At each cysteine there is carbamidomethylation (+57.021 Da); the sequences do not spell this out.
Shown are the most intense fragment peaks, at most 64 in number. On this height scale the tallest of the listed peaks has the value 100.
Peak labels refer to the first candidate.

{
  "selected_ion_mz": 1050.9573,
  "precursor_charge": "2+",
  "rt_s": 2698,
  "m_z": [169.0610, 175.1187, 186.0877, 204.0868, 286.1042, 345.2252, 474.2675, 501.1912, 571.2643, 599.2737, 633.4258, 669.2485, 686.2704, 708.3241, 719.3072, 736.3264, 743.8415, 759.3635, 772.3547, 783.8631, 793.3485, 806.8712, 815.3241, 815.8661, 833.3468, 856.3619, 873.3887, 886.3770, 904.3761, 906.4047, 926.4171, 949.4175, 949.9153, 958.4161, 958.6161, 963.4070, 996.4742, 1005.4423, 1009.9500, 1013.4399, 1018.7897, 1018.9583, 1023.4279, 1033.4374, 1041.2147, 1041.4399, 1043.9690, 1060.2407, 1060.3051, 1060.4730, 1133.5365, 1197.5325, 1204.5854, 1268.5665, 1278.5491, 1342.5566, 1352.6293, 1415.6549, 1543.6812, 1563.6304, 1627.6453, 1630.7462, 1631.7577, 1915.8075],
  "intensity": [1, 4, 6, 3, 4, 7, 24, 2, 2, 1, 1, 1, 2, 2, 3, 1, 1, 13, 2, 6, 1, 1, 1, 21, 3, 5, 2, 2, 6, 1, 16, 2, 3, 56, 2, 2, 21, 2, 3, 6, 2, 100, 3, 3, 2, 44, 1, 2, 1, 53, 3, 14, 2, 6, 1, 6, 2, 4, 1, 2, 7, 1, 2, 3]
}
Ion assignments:
b2-17 169.0610
y1 175.1187
b2 186.0877
int P(+15.99)GD 286.1042
y3 345.2252
y4 474.2675
int P(+15.99)GDSGA 501.1912
y11^2 599.2737
b8-17 669.2485
b8 686.2704
y13^2 708.3241
b15-18^2 719.3072
y14^2 743.8415
y7 759.3635
y15^2 772.3547
y16-18^2 806.8712
b9-18 815.3241
y16^2 815.8661
b9 833.3468
y17^2 873.3887
b10-18 886.3770
b10 904.3761
y8 906.4047
y19-64^2 926.4171
y19-18^2 949.4175
y19-17^2 949.9153
y19^2 958.4161
y9 963.4070
y10-64 996.4742
y20-18^2 1013.4399
precursor-64^2 1018.9583
b11-18 1023.4279
b11 1041.4399
y10 1060.4730
y11-64 1133.5365
y11 1197.5325
y12 1268.5665
b14-64 1278.5491
b14 1342.5566
y13 1415.6549
y15 1543.6812
b17 1627.6453
y16 1630.7462
y16 iso1 1631.7577
y19 1915.8075
Shortlist: {"GQP(+15.99)GDSGAFAHPGM(+15.99)P(+15.99)GDEGLR": 0.65, "GQP(+15.99)GDSGAFAHP(+15.99)GMP(+15.99)GDEGLR": 0.05, "none of these": 0.30}

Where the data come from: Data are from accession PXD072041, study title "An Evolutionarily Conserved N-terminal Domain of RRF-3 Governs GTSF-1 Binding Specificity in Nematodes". The study's record names Caenorhabditis briggsae and Pristionchus pacificus. The sample: material: whole animals (gravid adults); genotype: wild type; treatment: IgG control (rabbit IgG); time: adult; extract: immunoprecipitation. For digestion, trypsin was used. The fragmentation method was HCD, and the measurements were made on Q Exactive Plus.